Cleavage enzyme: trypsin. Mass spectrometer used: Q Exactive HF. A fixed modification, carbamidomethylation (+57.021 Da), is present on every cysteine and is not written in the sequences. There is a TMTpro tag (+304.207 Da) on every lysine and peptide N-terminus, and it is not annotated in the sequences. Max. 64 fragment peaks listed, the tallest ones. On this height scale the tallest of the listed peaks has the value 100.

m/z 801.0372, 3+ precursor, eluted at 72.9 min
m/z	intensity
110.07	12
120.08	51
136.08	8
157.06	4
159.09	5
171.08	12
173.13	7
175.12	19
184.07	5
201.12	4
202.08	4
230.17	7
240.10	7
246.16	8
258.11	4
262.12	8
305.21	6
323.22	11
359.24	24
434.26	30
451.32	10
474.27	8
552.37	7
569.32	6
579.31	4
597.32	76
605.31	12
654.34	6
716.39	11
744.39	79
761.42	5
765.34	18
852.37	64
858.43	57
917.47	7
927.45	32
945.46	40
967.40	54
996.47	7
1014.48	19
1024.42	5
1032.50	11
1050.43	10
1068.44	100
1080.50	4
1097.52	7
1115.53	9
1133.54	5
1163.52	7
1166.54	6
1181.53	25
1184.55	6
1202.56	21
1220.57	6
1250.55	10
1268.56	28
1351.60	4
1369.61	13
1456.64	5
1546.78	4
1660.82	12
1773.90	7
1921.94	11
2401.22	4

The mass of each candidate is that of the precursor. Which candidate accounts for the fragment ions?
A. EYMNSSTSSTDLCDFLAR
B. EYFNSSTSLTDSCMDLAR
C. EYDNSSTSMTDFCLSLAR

B, i.e. EYFNSSTSLTDSCMDLAR.

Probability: 99%
Fragment matches:
- 120.08: immonium F
- 136.08: immonium Y
- 173.13: internal-SL-CO
- 175.12: y1
- 184.07: internal-NS-H2O
- 201.12: internal-SL
- 202.08: internal-NS
- 246.16: y2
- 262.12: internal-FN
- 305.21: cleaved tag
- 359.24: y3
- 434.26: b1
- 474.27: y4
- 569.32: a2
- 579.31: b2-H2O
- 597.32: b2
- 605.31: y5
- 716.39: a3
- 744.39: b3
- 765.34: y6
- 852.37: y7
- 858.43: b4
- 917.47: a5
- 927.45: b5-H2O
- 945.46: b5
- 967.40: y8
- 1014.48: b6-H2O
- 1032.50: b6
- 1050.43: y9-H2O
- 1068.44: y9
- 1115.53: b7-H2O
- 1133.54: b7
- 1163.52: y10-H2O
- 1181.53: y10
- 1202.56: b8-H2O
- 1220.57: b8
- 1250.55: y11-H2O
- 1268.56: y11
- 1351.60: y12-H2O
- 1369.61: y12
- 1456.64: y13